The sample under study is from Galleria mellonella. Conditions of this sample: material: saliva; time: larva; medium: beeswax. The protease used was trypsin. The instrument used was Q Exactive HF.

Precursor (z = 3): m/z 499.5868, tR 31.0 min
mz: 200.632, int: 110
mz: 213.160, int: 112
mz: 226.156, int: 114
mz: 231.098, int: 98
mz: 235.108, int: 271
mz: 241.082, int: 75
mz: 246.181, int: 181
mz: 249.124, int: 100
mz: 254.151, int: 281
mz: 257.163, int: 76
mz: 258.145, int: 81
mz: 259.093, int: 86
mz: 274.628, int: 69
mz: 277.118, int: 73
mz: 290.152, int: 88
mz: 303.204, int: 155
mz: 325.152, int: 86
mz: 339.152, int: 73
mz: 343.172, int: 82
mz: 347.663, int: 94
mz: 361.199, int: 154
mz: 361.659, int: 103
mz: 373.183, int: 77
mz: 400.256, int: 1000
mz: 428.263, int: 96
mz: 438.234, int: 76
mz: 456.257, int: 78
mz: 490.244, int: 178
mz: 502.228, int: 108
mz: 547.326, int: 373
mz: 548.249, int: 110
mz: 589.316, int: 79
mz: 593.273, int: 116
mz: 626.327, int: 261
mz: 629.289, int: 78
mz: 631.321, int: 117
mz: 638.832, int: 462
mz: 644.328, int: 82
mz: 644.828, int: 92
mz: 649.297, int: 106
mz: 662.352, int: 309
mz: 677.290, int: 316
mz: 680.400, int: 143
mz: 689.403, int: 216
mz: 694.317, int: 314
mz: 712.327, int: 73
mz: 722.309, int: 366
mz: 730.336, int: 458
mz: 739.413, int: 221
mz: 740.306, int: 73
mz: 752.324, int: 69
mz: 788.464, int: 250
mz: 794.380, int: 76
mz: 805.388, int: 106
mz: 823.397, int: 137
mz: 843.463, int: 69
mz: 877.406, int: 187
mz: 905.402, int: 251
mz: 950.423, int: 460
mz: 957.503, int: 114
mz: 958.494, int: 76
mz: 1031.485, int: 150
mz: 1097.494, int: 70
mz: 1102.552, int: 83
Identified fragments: 200.63 y4(2+), 246.18 y2, 254.15 int. PGV, 303.20 y3, 361.66 b5(2+), 373.18 int. TRD, 400.26 y4, 502.23 int. TRDE, 547.33 y5, 593.27 b4, 638.83 y11(2+), 662.35 y6, 694.32 a5, 722.31 b5, 950.42 b7, 1097.49 b8
First choice: [Carbamidomethyl]-YTRDELDFPGVK (85%); or anything else (15%)
Chemical formula: C67H101N17O22 | Intensity explained: 42% | Cleavages seen: 8 of 11 | Species: Galleria mellonella | Observed mass: 1495.739 Da